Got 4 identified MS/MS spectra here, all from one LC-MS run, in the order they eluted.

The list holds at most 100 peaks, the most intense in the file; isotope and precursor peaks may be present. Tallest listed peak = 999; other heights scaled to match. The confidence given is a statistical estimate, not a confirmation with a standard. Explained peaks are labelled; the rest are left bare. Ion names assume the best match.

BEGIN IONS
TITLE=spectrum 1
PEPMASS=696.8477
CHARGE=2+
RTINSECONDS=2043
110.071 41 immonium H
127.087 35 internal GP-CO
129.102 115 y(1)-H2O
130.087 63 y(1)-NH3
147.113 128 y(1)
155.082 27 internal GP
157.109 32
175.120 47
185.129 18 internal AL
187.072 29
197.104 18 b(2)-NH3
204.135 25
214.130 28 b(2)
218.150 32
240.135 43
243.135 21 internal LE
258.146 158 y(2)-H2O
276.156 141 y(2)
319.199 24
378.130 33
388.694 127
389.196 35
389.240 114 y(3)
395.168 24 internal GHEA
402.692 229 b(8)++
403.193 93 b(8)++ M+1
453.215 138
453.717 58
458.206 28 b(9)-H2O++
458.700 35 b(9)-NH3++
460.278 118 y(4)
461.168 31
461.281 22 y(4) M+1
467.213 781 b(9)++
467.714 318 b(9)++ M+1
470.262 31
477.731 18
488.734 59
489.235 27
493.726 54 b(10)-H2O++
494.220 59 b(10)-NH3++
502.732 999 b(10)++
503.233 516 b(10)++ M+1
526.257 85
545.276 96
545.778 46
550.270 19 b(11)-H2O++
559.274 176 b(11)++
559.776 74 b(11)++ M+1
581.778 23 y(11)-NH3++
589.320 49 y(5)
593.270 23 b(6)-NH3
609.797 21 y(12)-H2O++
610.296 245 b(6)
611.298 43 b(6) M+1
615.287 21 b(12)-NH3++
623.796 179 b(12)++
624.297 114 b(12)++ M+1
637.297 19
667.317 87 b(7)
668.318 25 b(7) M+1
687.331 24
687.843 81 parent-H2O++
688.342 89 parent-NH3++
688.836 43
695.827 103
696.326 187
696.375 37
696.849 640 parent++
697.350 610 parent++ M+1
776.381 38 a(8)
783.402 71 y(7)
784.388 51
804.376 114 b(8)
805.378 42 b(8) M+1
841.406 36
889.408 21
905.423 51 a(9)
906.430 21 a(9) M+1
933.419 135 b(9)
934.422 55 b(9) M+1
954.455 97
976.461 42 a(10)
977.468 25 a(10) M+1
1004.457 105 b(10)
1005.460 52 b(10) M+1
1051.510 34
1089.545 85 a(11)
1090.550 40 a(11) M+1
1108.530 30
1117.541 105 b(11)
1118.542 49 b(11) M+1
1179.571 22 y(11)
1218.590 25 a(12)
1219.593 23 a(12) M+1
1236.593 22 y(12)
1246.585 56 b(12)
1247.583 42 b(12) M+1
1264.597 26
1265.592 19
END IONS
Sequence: RGPPSDGHEALEK (very strong, 99%)
PTMs: none
Formula: C58H93N19O21
Theoretical neutral mass: 1391.6793 Da
Precursor error: +1.1 ppm
Bond coverage: 9 of 12
Protein match: TRIO and F-actin-binding protein (TRIOBP, Q9H2D6)
Location: 2058-2070
Precursor neutral mass: 1391.681 Da
Residues whose order the peaks leave open: P3-D6

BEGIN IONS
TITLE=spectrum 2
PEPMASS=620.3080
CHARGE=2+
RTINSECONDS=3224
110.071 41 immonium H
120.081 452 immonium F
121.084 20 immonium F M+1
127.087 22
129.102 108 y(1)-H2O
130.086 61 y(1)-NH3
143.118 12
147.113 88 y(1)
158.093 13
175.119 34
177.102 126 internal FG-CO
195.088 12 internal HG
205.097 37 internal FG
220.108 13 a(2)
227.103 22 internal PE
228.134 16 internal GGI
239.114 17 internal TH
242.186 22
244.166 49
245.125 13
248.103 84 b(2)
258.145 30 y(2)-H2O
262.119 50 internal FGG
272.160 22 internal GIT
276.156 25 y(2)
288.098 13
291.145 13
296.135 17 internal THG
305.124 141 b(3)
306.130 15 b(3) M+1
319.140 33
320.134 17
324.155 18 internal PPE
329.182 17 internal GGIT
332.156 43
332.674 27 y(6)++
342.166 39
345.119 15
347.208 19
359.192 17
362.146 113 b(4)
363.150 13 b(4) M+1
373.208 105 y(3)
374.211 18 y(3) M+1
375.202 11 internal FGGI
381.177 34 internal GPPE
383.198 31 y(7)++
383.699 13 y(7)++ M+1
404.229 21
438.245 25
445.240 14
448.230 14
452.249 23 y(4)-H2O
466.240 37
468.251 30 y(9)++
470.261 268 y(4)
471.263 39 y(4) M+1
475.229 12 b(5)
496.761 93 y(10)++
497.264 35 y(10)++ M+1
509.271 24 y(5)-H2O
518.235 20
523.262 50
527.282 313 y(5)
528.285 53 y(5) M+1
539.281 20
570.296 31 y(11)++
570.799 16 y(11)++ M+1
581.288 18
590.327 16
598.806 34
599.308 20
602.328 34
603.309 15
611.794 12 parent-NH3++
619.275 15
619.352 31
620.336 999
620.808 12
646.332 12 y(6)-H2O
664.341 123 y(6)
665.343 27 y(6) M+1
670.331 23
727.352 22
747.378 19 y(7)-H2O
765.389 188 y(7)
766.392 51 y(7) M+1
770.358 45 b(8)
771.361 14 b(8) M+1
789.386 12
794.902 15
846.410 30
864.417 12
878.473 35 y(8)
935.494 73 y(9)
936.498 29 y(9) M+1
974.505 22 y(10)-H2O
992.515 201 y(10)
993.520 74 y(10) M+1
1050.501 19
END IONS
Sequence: (carb)-GFGGITHGPPEK (very strong, 99%)
PTMs: carbamylation on the N-terminus
Formula: C55H82N16O17
Theoretical neutral mass: 1238.6044 Da
Precursor error: -2.4 ppm
Bond coverage: 11 of 11
Protein match: Very long-chain specific acyl-CoA dehydrogenase, mitochondrial (ACADVL, P49748)
Location: 287-298
Precursor neutral mass: 1238.601 Da
Residues whose order the peaks leave open: none

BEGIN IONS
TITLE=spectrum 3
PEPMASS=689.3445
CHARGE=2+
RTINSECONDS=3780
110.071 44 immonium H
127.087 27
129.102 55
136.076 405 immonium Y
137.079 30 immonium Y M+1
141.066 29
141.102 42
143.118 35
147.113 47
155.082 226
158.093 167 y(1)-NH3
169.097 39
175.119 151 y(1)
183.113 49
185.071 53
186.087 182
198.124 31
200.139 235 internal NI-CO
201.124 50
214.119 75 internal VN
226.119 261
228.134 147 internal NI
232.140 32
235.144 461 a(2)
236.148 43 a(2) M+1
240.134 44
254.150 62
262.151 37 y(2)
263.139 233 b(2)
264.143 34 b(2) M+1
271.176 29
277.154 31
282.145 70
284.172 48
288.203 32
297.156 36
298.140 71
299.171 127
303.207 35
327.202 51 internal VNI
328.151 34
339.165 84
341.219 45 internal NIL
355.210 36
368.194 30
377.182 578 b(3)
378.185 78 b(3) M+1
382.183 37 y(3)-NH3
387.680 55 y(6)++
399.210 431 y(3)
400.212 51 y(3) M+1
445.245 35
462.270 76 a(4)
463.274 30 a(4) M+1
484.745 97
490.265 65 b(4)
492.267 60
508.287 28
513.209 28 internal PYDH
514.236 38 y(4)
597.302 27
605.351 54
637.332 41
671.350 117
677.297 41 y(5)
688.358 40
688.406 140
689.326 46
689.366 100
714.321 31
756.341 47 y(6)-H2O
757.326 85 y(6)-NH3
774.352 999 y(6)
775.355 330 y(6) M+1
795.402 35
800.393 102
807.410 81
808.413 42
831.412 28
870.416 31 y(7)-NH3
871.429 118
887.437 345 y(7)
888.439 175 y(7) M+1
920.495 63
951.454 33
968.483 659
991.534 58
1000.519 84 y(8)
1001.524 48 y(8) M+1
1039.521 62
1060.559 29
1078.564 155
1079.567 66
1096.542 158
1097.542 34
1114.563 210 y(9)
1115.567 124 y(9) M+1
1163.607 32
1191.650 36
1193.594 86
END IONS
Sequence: YVNILPYDHSR at M+1 (strong, 90%)
PTMs: none
Formula: C63H93N17O18
Theoretical neutral mass: 1375.6884 Da
Bond coverage: 9 of 10
Protein match: Receptor-type tyrosine-protein phosphatase alpha (PTPRA, P18433)
Location: 271-281
Precursor neutral mass: 1376.674 Da (M+1 peak)
Residues whose order the peaks leave open: Y1-V2

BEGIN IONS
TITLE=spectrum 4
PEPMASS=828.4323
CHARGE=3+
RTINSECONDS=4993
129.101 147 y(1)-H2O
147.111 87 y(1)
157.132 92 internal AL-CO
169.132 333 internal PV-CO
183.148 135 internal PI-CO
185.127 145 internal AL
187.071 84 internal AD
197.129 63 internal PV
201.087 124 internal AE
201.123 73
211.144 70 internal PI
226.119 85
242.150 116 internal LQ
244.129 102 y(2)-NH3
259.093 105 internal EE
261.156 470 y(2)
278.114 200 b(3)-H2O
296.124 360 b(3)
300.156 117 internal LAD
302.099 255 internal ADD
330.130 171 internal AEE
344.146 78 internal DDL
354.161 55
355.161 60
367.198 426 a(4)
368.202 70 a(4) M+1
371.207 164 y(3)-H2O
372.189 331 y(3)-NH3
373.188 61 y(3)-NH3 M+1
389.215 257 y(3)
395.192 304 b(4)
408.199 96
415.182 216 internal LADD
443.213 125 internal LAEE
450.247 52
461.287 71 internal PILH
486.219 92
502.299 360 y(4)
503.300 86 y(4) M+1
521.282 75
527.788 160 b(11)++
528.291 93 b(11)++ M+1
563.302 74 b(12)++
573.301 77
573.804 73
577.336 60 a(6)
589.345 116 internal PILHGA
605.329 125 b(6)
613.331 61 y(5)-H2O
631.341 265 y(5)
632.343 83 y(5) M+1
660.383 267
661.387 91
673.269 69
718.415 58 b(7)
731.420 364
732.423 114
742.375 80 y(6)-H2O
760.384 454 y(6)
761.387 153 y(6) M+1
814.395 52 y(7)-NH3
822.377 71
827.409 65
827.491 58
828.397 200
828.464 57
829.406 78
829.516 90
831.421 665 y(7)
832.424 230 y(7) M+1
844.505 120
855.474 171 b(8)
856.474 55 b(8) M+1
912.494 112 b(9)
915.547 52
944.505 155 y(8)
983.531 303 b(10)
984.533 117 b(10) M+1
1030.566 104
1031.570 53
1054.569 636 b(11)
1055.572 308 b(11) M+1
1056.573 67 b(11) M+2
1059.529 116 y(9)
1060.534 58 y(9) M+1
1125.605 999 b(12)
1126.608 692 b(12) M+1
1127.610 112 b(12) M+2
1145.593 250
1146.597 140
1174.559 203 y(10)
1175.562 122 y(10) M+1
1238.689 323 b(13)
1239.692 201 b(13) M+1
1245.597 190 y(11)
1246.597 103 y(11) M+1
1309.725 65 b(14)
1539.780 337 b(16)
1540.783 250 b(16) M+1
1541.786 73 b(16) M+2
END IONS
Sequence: (pyro)-QSPVPILHGAAALADDLAEELQNK (very strong, 99%)
PTMs: cyclisation to pyroglutamate on the N-terminus
Formula: C109H175N29O37
Theoretical neutral mass: 2482.2704 Da
Precursor error: +1.9 ppm
Bond coverage: 20 of 23
Protein match: MAGUK p55 subfamily member 7 (MPP7, Q5T2T1)
Location: 63-86
Precursor neutral mass: 2482.275 Da
Residues whose order the peaks leave open: Q1-P3, P5-I6

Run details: The sample comes from Homo sapiens. The sample: clinical group: histologically normal; time: fetal; material: placenta; extract: basic reversed-phase peptide fractionation; method: basic reversed-phase fractionation, LTQ Orbitrap Elite; fraction: 14. Enzymatic digestion was performed using trypsin. The data were collected using HCD fragmentation.